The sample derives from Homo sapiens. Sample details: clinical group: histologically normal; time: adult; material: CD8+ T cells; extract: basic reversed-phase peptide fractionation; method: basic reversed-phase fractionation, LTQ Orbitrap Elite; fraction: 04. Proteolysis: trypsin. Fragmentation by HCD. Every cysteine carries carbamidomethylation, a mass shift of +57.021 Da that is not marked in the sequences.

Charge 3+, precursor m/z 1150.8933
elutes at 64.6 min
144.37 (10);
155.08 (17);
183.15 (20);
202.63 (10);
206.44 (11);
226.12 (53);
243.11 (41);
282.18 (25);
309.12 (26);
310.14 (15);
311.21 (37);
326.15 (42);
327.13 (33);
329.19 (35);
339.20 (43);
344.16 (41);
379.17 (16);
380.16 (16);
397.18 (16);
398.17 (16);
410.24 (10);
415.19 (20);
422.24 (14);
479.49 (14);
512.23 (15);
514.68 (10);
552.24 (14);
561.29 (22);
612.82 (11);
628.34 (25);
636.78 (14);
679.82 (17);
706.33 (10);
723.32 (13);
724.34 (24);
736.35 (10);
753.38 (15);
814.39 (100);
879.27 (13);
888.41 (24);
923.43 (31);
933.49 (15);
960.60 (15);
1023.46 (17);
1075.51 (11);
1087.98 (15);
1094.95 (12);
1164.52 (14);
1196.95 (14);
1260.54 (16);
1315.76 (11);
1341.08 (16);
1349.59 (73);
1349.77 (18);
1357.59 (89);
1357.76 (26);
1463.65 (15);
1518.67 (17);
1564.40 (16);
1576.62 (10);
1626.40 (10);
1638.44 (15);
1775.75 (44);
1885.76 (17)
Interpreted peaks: y3 +GPR (329.19), y6 +GLE (628.34), y8 +GE (814.39), y17^2+ (888.41), b2 +QN (243.11), b3 +T (344.16), b4 +A (415.19), b8 (753.38), b3-H2O (326.15), b3-NH3 (327.13), b4-H2O (397.18), b4-NH3 (398.17), b6-NH3 (552.24), b8-NH3 (736.35), internal APG (226.12), internal ALP (282.18), internal PPD (310.14), internal PGAL (339.20)
Top hit: QNTAPGALPPDTLAEAQPPSHPPSFN[Deamidated]GEGLEGPR - possible or QNTAPGALPPDTLAEAQ[Deamidated]PPSHPPSFNGEGLEGPR - unlikely
Positional isomers that this scan does not fully resolve.